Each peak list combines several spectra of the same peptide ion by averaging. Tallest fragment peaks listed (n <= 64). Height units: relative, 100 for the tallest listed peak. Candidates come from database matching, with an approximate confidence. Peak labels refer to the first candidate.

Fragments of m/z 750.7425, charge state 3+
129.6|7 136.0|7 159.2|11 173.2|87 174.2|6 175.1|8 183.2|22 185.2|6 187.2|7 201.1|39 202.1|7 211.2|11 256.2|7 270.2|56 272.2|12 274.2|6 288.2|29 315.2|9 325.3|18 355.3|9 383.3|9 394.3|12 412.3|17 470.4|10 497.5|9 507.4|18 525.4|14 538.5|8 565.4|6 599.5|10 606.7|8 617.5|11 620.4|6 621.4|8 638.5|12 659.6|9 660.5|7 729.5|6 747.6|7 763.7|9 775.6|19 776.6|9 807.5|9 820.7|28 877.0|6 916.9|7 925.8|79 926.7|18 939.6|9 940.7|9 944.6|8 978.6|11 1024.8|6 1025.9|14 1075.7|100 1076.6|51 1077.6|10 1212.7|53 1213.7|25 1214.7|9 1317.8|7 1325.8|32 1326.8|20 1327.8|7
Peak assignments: 1075.7 y9; 173.2 a2; 925.8 y16^2; 270.2 b3-18; 1212.7 y10; 1076.6 y9 13C; 201.1 b2; 1325.8 y11; 288.2 b3; 820.7 y14^2; 1213.7 y10 13C; 183.2 b2-18; 1326.8 y11 13C; 1025.9 y18^2; 272.2 y2; 617.5 y16^3; 978.6 y8; 599.5 y5; 470.4 y4; 383.3 b4-18; 763.7 y13^2; 175.1 y1; 538.5 y9^2; 136.0 Y immonium; 877.0 y15^2
Proposed peptide: SLSLPINSIIHPSYEEVVPR
Confidence: 0.99
Alternatives: none
PTMs: none
Formula: C102H164N26O31
Calculated monoisotopic mass: 2249.2056 Da
Explained intensity: 66%

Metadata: The specimen is from Zea mays. Fragmentation method: HCD. Fragments were measured at unit resolution, so match them within 0.5 m/z.